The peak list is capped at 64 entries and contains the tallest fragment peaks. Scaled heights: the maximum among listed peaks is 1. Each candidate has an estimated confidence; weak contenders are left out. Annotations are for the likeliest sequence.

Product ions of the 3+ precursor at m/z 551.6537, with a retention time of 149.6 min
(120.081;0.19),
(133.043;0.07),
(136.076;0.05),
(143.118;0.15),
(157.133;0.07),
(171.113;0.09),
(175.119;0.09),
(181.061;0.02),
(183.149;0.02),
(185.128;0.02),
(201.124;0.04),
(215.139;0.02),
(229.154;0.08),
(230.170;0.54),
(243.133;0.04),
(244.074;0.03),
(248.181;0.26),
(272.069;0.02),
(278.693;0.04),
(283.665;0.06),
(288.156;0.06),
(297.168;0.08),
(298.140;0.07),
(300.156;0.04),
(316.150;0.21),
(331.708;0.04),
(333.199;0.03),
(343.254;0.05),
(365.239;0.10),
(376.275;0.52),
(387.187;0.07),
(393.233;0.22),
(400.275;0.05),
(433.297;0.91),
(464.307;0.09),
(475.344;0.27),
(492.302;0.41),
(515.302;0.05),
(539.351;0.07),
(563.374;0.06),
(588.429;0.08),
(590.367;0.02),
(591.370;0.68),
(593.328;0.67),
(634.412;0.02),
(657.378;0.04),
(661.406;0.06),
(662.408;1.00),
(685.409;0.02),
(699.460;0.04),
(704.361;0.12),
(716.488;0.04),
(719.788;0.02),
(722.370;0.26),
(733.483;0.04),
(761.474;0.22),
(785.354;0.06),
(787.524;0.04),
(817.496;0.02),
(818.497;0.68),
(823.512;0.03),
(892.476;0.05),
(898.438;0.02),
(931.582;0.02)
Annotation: y1 +K(tmt) (376.275), y2 +G (433.297), y3 +C(cam) (593.328), y3++ (297.168), y4 +E (722.370), y6 +GL (892.476), b1 +(tmt)-Y (393.233), b2 +V (492.302), b3 +V (591.370), b4 +A (662.408), b5 +V (761.474), b6 +G (818.497), b7 +L (931.582), y4-H2O (704.361), a1 (365.239), a2 (464.307), a3 (563.374), a4 (634.412), a5 (733.483), int VA-CO (143.118), int VA (171.113), int LE-CO (215.139), int LE (243.133), int GLE (300.156), immonium C(cam) (133.043), immonium Y (136.076), whole tag (230.170)
Sequences that fit:
1) (tmt)-YVVAVGLEC(cam)GK(tmt)	almost certain
Modified residues: a TMT 6/10/11-plex tag on the N-terminus, carbamidomethylation on C9 and a TMT 6/10/11-plex tag on K11; Elemental formula: C69[13C]8H127N15[15N]2O20S; Calculated monoisotopic mass: 1651.9373 Da; Precursor mass error: +1.2 ppm; Explained intensity: 75%; Backbone bonds with an ion: 10 of 10; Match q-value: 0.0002; Source protein: Elongator complex protein 2 (ELP2, Q6IA86); Observed mass: 1651.939 Da

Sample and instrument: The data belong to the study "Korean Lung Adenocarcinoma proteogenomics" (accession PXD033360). The biological material was derived from Homo sapiens. The sample: material: lung tissue; clinical group: never-smoker lung adenocarcinoma without EGFR or ALK alteration; extract: tryptic peptides, high-pH reversed-phase fraction, global proteome; fraction: 13. Protein cleavage by trypsin. Measured on Q Exactive (HCD).